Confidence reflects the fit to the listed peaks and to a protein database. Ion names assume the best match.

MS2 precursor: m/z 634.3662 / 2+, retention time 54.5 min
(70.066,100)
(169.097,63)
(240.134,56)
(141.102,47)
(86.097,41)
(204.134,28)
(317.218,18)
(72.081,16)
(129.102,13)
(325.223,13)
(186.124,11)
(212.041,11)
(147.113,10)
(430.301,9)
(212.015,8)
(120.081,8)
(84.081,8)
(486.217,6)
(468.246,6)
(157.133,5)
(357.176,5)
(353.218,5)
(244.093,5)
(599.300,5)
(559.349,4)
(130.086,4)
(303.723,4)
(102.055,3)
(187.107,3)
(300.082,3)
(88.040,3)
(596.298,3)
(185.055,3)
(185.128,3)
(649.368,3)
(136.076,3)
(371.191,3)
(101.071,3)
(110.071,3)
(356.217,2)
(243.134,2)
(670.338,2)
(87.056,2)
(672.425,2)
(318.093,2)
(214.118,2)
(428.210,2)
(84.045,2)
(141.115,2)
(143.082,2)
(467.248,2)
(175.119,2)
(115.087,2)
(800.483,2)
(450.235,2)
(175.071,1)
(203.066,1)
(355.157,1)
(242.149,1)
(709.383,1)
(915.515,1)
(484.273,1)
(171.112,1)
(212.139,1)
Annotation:
y1 +K 147.113
y2 +G 204.134
y3 +L 317.218
y4 +I 430.301
y5 +E 559.349
y6 +L 672.425
y7 +Q 800.483
y8 +D 915.515
b2 +PA 169.097
b3 +A 240.134
b4 +I 353.218
b5 +D 468.246
b6 +Q 596.298
b7 +L 709.383
y1-H2O 129.102
y1-NH3 130.086
y2-H2O 186.124
y2-NH3 187.107
b5-H2O 450.235
a2 141.102
a3 212.139
a4 325.223
AA-CO internal 115.087
AA internal 143.082
AI-CO internal 157.133
LG internal 171.112
AI internal 185.128
QL internal 242.149
LE internal 243.134
DQ internal 244.093
LEI internal 356.217
IDQ internal 357.176
QLE internal 371.191
AIDQ internal 428.210
QLEI internal 484.273
DQLE internal 486.217
imm(P) 70.066
imm(E-H2O) 84.045
imm(K-NH3) 84.081
imm(L/I) 86.097
imm(D) 88.040
imm(Q) 101.071
imm(E) 102.055
Interpretation: PAAIDQLEILGK (prob. 99%)
PTMs: none
Chemical formula: C57H98N14O18
Monoisotopic mass: 1266.7184 Da
Matched intensity: 86%
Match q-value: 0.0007
Protein match: Signal recognition particle protein (ffh, A0ABN9YNE9)
Position in protein: 152-163
Protein's organism: Fructobacillus tropaeoli
Observed mass: 1266.718 Da

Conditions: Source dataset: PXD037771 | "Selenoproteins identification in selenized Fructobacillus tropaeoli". Organism(s): Fructobacillus tropaeoli. Recorded for this sample: strain: CRL 2034; material: cell-free extract; medium: MRSf; time: 24 h growth; extract: size-exclusion chromatography selenium peak fraction, trypsin digest. For digestion, trypsin was used. The instrument in this experiment was Q Exactive HF; ions were fragmented by HCD.